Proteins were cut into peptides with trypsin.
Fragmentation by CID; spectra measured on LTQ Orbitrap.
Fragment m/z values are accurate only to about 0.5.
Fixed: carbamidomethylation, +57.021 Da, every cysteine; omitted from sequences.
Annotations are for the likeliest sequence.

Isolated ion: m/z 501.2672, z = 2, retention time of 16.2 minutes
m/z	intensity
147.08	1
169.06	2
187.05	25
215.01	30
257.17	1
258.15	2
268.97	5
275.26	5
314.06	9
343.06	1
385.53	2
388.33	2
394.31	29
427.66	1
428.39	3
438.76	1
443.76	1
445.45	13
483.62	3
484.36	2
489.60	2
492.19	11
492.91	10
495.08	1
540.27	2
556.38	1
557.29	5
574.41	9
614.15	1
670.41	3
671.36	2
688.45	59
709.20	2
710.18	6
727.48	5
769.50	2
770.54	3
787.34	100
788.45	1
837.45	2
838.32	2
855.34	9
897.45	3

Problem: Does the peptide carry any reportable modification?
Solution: No modifications to list.

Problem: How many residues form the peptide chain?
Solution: The peptide is 9 residues long.

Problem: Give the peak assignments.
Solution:
y2 +QK	275.26
y4 +GI	445.45
y5 +E	574.41
y6 +N	688.45
y7 +V	787.34
y7^2+	394.31
b2 +DV	215.01
b3 +V	314.06
b7	727.48
b8 +Q	855.34
y2-17	258.15
y6-18	670.41
y7-17	770.54
b8-17	838.32
a2	187.05
parent-18^2+	492.19
y7 isotope	788.45

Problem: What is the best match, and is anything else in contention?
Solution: DVVNEGIQK
Certainty: 0.99
Other possibilities: none

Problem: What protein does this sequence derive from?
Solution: Flavodoxin family protein (LNN31_10960, A0ABY6HCG7, Acetobacterium wieringae), residues 66 to 74 (shared; other genes: 1).

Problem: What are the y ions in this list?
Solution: y2, y4, y5, y6 and y7.